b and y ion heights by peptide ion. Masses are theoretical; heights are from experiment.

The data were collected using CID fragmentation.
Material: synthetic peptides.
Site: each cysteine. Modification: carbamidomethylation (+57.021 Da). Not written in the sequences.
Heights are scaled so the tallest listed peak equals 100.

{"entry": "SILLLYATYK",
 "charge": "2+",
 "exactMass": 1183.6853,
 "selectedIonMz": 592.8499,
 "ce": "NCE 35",
 "Mz": [201.123, 310.176, 314.207, 323.166, 411.224, 427.292, 436.250, 482.261, 492.792, 540.376, 549.334, 645.324, 703.439, 758.408, 774.476, 871.492, 875.524, 984.576, 1038.587, 1097.661],
 "abundance": [19.49, 9.11, 36.16, 0.10, 26.32, 33.11, 0.59, 27.17, 28.96, 41.53, 1.12, 100.00, 15.19, 83.89, 19.29, 57.96, 8.86, 85.16, 4.21, 0.06],
 "annotation": ["b2", "y2", "b3", "y5^2", "y3", "b4", "y7^2", "y4", "y8^2", "b5", "y9^2", "y5", "b6", "y6", "b7", "y7", "b8", "y8", "b9", "y9"]}

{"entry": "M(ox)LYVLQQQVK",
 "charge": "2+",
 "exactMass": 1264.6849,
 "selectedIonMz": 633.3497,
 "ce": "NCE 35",
 "Mz": [246.181, 261.127, 372.224, 374.240, 421.758, 424.190, 502.298, 503.290, 523.258, 636.343, 743.441, 764.401, 842.509, 892.460, 1005.573, 1020.518, 1118.657, 1119.587],
 "abundance": [5.45, 30.37, 0.97, 9.88, 0.10, 67.77, 25.44, 10.78, 43.51, 1.81, 99.61, 15.56, 100.00, 9.30, 88.82, 9.81, 2.82, 31.35],
 "annotation": ["y2", "b2", "y6^2", "y3", "y7^2", "b3", "y4", "y8^2", "b4", "b5", "y6", "b6", "y7", "b7", "y8", "b8", "y9", "b9"]}

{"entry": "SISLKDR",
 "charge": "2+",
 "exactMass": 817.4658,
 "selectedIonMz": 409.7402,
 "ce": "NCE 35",
 "Mz": [175.119, 201.123, 265.171, 266.166, 288.155, 290.146, 309.682, 366.224, 401.239, 418.241, 529.334, 531.325, 618.357, 644.361, 731.441],
 "abundance": [12.34, 18.14, 0.05, 0.70, 6.33, 5.92, 87.70, 7.26, 20.68, 16.28, 0.52, 12.08, 100.00, 11.85, 0.24],
 "annotation": ["y1", "b2", "b5^2", "y4^2", "b3", "y2", "y5^2", "y6^2", "b4", "y3", "b5", "y4", "y5", "b6", "y6"]}

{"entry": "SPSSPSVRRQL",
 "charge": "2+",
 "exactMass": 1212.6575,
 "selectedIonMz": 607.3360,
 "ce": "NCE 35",
 "Mz": [185.092, 260.160, 272.124, 336.219, 359.156, 379.735, 399.709, 416.262, 428.262, 456.209, 471.778, 477.759, 515.294, 541.789, 543.241, 563.820, 572.363, 642.309, 671.431, 758.463, 798.410, 855.516, 942.548, 954.512, 1029.580],
 "abundance": [3.30, 0.64, 3.72, 1.82, 5.57, 1.96, 1.09, 11.69, 7.65, 10.01, 15.23, 39.97, 27.25, 100.00, 16.82, 22.41, 10.58, 2.15, 3.83, 0.59, 10.75, 4.06, 2.06, 3.89, 1.39],
 "annotation": ["b2", "y2", "b3", "y5^2", "b4", "y6^2", "b8^2", "y3", "y7^2", "b5", "y8^2", "b9^2", "y9^2", "b10^2", "b6", "y10^2", "y4", "b7", "y5", "y6", "b8", "y7", "y8", "b9", "y9"]}

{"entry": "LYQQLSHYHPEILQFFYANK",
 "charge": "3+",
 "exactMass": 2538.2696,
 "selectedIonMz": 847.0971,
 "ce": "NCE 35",
 "Mz": [261.156, 277.155, 332.193, 395.200, 405.213, 435.727, 459.229, 495.256, 515.771, 517.259, 533.272, 572.313, 585.788, 634.315, 642.325, 646.356, 685.361, 698.836, 733.388, 753.891, 755.378, 789.393, 811.920, 835.422, 870.447, 875.949, 903.952, 917.452, 947.468, 949.483, 1004.010, 1023.018, 1030.536, 1033.510, 1068.039, 1104.549, 1132.068, 1143.620, 1170.569, 1197.089, 1267.622, 1272.662, 1369.715, 1396.664, 1506.774, 1622.833, 1669.837],
 "abundance": [4.04, 6.87, 5.43, 5.62, 3.01, 0.76, 11.82, 16.06, 10.78, 3.32, 9.93, 8.75, 21.57, 8.13, 33.64, 18.79, 59.86, 22.08, 29.37, 20.92, 43.36, 45.83, 48.75, 21.52, 11.51, 23.83, 35.42, 31.74, 100.00, 33.69, 23.27, 38.18, 40.99, 35.03, 38.45, 38.70, 51.32, 33.91, 78.37, 10.69, 4.05, 11.29, 58.89, 2.51, 5.01, 0.50, 1.22],
 "annotation": ["y2", "b2", "y3", "y6^2", "b3", "b7^2", "y7^2", "y4", "y8^2", "b8^2", "b4", "y9^2", "b9^2", "b10^2", "y5", "b5", "y11^2", "b11^2", "b6", "y12^2", "b12^2", "y6", "b13^2", "y13^2", "b7", "b14^2", "y14^2", "y7", "y15^2", "b15^2", "y16^2", "b16^2", "y8", "b8", "y17^2", "b17^2", "y18^2", "y9", "b9", "b19^2", "b10", "y10", "y11", "b11", "y12", "b13", "y13"]}

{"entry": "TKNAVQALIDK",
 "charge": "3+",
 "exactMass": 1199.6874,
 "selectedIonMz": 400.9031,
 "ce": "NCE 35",
 "Mz": [147.113, 188.116, 208.119, 230.150, 244.658, 257.653, 262.140, 280.176, 321.682, 344.193, 344.205, 357.201, 375.224, 393.740, 413.743, 415.230, 429.258, 470.285, 486.280, 488.308, 514.298, 550.327, 559.345, 642.357, 687.404, 713.394, 786.472, 826.478, 857.509, 971.552],
 "abundance": [5.20, 0.56, 0.43, 4.45, 9.00, 70.41, 7.82, 9.01, 58.89, 41.46, 41.46, 23.02, 43.14, 3.36, 16.47, 20.23, 1.91, 4.02, 12.48, 35.57, 33.01, 3.65, 99.12, 7.26, 100.00, 5.56, 0.66, 0.56, 0.08, 0.06],
 "annotation": ["y1", "y3^2", "b4^2", "b2", "y4^2", "b5^2", "y2", "y5^2", "b6^2", "b3", "y6^2", "b7^2", "y3", "y7^2", "b8^2", "b4", "y8^2", "b9^2", "y9^2", "y4", "b5", "y10^2", "y5", "b6", "y6", "b7", "y7", "b8", "y8", "y9"]}

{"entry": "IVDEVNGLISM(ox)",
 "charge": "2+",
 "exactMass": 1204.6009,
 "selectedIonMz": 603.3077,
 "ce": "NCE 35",
 "Mz": [213.160, 253.085, 328.187, 366.169, 457.229, 479.253, 536.275, 556.298, 650.318, 670.341, 727.362, 749.386, 840.446, 878.429, 953.530, 993.456, 1040.562, 1092.524],
 "abundance": [1.71, 67.53, 3.34, 41.43, 11.36, 12.74, 33.23, 43.75, 57.52, 24.71, 8.61, 9.69, 56.10, 3.74, 100.00, 3.84, 32.54, 0.35],
 "annotation": ["b2", "y2", "b3", "y3", "b4", "y4", "y5", "b5", "y6", "b6", "b7", "y7", "b8", "y8", "b9", "y9", "b10", "y10"]}

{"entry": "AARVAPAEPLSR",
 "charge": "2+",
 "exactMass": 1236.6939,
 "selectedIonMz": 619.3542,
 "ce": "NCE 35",
 "Mz": [175.119, 262.151, 283.674, 299.183, 319.193, 375.235, 383.714, 385.214, 398.251, 420.732, 432.240, 469.288, 470.267, 472.288, 488.782, 532.298, 548.317, 566.341, 583.836, 601.330, 637.378, 672.367, 766.421, 769.420, 840.457, 863.473, 939.526, 976.557, 1063.589, 1095.627],
 "abundance": [1.58, 1.67, 1.52, 11.00, 0.68, 0.96, 1.29, 2.15, 7.04, 1.32, 3.06, 10.03, 2.75, 87.84, 1.26, 1.61, 6.62, 4.39, 5.76, 33.57, 8.94, 2.65, 100.00, 40.92, 31.98, 1.29, 25.07, 8.82, 9.58, 0.13],
 "annotation": ["y1", "y2", "b6^2", "b3", "b7^2", "y3", "b8^2", "y7^2", "b4", "y8^2", "b9^2", "b5", "y9^2", "y4", "b10^2", "b11^2", "y10^2", "b6", "y11^2", "y5", "b7", "y6", "b8", "y7", "y8", "b9", "y9", "b10", "b11", "y10"]}